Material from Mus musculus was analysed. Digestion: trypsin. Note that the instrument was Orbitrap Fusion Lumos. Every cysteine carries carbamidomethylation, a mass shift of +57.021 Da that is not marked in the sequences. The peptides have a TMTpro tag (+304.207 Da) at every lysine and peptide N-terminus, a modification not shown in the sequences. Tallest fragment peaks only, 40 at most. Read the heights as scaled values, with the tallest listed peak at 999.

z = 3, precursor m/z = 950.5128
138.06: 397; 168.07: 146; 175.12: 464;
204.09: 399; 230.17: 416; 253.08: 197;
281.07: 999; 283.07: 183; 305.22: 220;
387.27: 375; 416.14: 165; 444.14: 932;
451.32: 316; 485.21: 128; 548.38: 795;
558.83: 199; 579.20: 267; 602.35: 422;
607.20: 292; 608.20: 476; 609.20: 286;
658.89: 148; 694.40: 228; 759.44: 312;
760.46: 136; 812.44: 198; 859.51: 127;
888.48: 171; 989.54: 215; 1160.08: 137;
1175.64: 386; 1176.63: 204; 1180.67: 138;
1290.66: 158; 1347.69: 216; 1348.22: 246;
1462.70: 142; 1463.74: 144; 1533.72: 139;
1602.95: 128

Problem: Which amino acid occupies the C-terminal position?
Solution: Arginine (R).

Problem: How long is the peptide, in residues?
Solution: The peptide is 21 residues long.

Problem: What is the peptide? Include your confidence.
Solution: SKEYSIAGDDSVTEGVTDLVR (prob. 99%)

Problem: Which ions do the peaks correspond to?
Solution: y1 +R 175.12, y3 +LV 387.27, y7 759.44, y8 +E 888.48, y9 +T 989.54, y11 +SV 1175.64, y12 +D 1290.66, y14 +GD 1462.70, y15 +A 1533.72, b4(2+) 558.83, b5(2+) +S 602.35, b6(2+) +I 658.89, b7(2+) +A 694.40, whole tag 305.22

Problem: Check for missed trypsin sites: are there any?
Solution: The missed-cleavage count is 1, with no cut after K2.